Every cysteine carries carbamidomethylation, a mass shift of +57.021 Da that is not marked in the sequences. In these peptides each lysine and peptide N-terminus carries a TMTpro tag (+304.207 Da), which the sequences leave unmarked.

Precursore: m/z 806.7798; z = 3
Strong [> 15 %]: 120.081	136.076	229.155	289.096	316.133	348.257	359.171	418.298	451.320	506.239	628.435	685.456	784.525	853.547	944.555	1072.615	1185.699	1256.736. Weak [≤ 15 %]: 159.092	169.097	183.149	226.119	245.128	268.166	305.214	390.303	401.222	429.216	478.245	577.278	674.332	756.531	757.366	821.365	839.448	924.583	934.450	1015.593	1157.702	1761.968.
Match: LPLGVCAGIAPFNFPAM[Oxidation]IPL - very likely, 85%; else LPLGVCAGIAPFNFP[Oxidation]AMIPL - long shot, 10%
Modified residues: oxidation on M17
Chemical formula: C108[13C]7H181N23[15N]2O27S2
Calculated mass: 2417.3176 Da
Intensity explained: 79%
Bond coverage: 11 of 19
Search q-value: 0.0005
Protein: Methylmalonate-semialdehyde/malonate-semialdehyde dehydrogenase [acylating], mitochondrial (Aldh6a1, Q02253)
Protein positions: 174-193
Species: Rattus norvegicus
Measured neutral mass: 2417.318 Da
Order not fixed by the main ion series: P2-L3, P11-F14, P15-I18, P19-L20
Fragment assignments, assuming the first: immonium F 120.081; AP internal 169.097; y(2) 229.155; PF internal 245.128; PLG internal 268.166; CAG internal 289.096; cleaved tag 305.214; PAM[Oxidation] internal 316.133; PFN internal 359.171; a(1) 390.303; b(1) 418.298; PAM[Oxidation]I internal 429.216; PFNF internal 506.239; b(3) 628.435; PFNFPA internal 674.332; b(4) 685.456; a(5) 756.531; b(5) 784.525; b(6) 944.555; b(7) 1015.593; b(8) 1072.615; a(9) 1157.702; b(9) 1185.699; b(10) 1256.736; b(14) 1761.968

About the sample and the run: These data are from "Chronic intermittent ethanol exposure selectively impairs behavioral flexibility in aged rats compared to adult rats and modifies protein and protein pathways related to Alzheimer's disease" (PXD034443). Sample organism: Rattus norvegicus. Recorded for this sample: material: hippocampus; time: young adult (8 weeks old at start); tmt mix: ethanol gavage and water gavage rats; fraction: 24. The sample was digested using trypsin. Instrument: Q Exactive HF.